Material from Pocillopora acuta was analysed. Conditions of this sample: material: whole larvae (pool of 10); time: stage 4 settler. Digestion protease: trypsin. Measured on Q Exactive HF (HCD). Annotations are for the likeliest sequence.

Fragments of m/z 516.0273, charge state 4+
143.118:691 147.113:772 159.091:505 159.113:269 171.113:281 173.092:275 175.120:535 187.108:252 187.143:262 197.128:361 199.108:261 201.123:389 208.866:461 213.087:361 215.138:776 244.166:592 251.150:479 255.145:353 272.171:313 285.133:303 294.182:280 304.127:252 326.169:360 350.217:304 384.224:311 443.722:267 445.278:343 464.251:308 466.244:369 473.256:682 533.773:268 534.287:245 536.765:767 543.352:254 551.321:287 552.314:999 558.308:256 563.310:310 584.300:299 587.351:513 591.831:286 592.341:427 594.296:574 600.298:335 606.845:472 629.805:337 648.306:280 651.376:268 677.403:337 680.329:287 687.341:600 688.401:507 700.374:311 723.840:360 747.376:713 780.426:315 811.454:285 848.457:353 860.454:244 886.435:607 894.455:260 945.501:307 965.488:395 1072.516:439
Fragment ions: 147.113 y1 | 294.182 y2 | 384.224 b4 | 464.251 b5-NH3 | 533.773 y9++ | 534.287 y4-NH3 | 551.321 y4 | 552.314 b6 | 584.300 y10++ | 651.376 b7 | 780.426 b8 | 894.455 y7 | 965.488 y8
Candidate: KTGPPAVELTTADEVKEFK isolated at M+1
Match probability: 0.90
Mods: none; Intensity explained: 20%; Cleavages seen: 11 of 18
Probable co-eluting peptide: VSTWWGEHSTISR/3 at m/z 515.92, with 175.120 y1 | 187.108 b2 | 563.310 y5 | 700.374 y6 | 886.435 y8 | 1072.516 y9